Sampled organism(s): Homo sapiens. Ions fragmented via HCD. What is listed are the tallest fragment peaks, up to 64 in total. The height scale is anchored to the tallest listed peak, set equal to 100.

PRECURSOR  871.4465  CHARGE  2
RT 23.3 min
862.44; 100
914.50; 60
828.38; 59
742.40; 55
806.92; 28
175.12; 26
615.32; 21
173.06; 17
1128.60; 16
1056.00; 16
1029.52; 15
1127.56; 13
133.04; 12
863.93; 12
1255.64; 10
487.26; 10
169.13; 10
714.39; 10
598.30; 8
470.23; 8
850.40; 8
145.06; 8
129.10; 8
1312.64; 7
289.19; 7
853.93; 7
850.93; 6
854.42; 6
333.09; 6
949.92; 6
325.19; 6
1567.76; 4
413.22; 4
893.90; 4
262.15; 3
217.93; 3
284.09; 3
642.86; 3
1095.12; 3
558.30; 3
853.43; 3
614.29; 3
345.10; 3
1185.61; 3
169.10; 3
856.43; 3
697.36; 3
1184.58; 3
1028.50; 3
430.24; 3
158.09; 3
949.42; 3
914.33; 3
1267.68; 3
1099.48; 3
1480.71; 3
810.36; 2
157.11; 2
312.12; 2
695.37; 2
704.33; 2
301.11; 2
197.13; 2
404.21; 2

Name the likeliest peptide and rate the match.
  EEAQRVDSLVGAGPASR (secure, 99%)

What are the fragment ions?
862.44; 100 [p-H2O++]
914.50; 60 [y10+]
828.38; 59 [b7+]
742.40; 55 [y15++]
806.92; 28 [y16++]
175.12; 26 [y1+]
615.32; 21 [y7+]
173.06; 17 [unknown]
1128.60; 16 [y12+]
1056.00; 16 [unknown]
1029.52; 15 [y11+]
1127.56; 13 [b10+]
133.04; 12 [unknown]
863.93; 12 [unknown]
1255.64; 10 [b12+]
487.26; 10 [y5+]
169.13; 10 [unknown]
714.39; 10 [y8+]
598.30; 8 [y7-NH3+]
470.23; 8 [y5-NH3+]
850.40; 8 [unknown]
145.06; 8 [unknown]
129.10; 8 [unknown]
1312.64; 7 [b13+]
289.19; 7 [unknown]
853.93; 7 [unknown]
850.93; 6 [unknown]
854.42; 6 [unknown]
333.09; 6 [unknown]
949.92; 6 [unknown]
325.19; 6 [unknown]
1567.76; 4 [b16+]
413.22; 4 [y4-NH3+]
893.90; 4 [unknown]
262.15; 3 [y2+]
217.93; 3 [unknown]
284.09; 3 [unknown]
642.86; 3 [y13++]
1095.12; 3 [unknown]
558.30; 3 [y6+]
853.43; 3 [unknown]
614.29; 3 [b5+]
345.10; 3 [unknown]
1185.61; 3 [unknown]
169.10; 3 [PA internal]
856.43; 3 [unknown]
697.36; 3 [y8-NH3+]
1184.58; 3 [b11+]
1028.50; 3 [b9+]
430.24; 3 [y4+]
158.09; 3 [y1-NH3+]
949.42; 3 [unknown]
914.33; 3 [unknown]
1267.68; 3 [y13-NH3+]
1099.48; 3 [unknown]
1480.71; 3 [unknown]
810.36; 2 [unknown]
157.11; 2 [y1-H2O+]
312.12; 2 [b3-H2O+]
695.37; 2 [unknown]
704.33; 2 [unknown]
301.11; 2 [unknown]
197.13; 2 [unknown]
404.21; 2 [unknown]